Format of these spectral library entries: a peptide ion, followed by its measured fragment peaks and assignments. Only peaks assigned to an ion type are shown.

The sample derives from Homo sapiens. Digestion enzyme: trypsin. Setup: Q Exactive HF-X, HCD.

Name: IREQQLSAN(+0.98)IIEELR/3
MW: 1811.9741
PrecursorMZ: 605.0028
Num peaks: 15
175.120 49 y1
201.124 36 int LS
271.176 23 y2-NH3
288.204 35 y2
328.180 18 b5++
372.177 17 int IEE
417.244 28 y3
527.297 27 b4
546.286 95 y4
655.354 63 b5
659.378 100 y5
768.437 19 b6
887.482 22 y7
1041.531 51 b9
1045.548 31 y9
Assignment confidence: confident, 99%

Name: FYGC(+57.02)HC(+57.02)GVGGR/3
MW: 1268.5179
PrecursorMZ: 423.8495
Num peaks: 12
110.072 33 Imm-H
120.081 100 Imm-F
136.076 67 Imm-Y
175.120 15 y1
283.145 21 a2
371.676 21 y7++
445.253 19 y5
451.695 7 y8++
480.200 32 y9++
561.732 21 y10++
605.283 25 y6
742.346 10 y7
Assignment confidence: confident, 99%